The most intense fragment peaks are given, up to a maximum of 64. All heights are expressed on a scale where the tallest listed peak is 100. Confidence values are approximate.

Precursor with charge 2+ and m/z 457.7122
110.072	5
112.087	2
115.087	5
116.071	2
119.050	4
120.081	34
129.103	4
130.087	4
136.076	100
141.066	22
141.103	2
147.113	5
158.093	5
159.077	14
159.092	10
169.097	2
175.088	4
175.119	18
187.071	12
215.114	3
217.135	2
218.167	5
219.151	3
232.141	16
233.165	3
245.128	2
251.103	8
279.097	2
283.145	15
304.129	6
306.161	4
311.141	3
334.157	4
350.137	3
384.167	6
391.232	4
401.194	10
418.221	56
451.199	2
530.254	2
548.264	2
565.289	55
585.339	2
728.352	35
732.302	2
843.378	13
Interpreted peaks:
Imm-R-NH3: 112.087
Imm-F: 120.081
Imm-Y: 136.076
y1-NH3: 158.093
a2: 159.077
Imm-W: 159.092
y1: 175.119
b2: 187.071
y2-NH3: 215.114
y2: 232.141
internal DY-CO: 251.103
internal DY: 279.097
y4++: 283.145
internal FW-CO: 306.161
internal YF: 311.141
internal FW: 334.157
b3: 350.137
y3-NH3: 401.194
y3: 418.221
y4-NH3: 548.264
y4: 565.289
y5: 728.352
y6: 843.378
Best hit: ADYFWGR
Conf.: near certain, 99%
Mods: none
Elemental formula: C44H55N11O11
Precursor mass error: +1.7 ppm
Intensity explained: 81%
Cleavages seen: 6 of 6
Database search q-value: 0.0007
Measured neutral mass: 913.410 Da
Order not fixed by the main ion series: none

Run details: The protease used was trypsin. Data were collected on Q Exactive.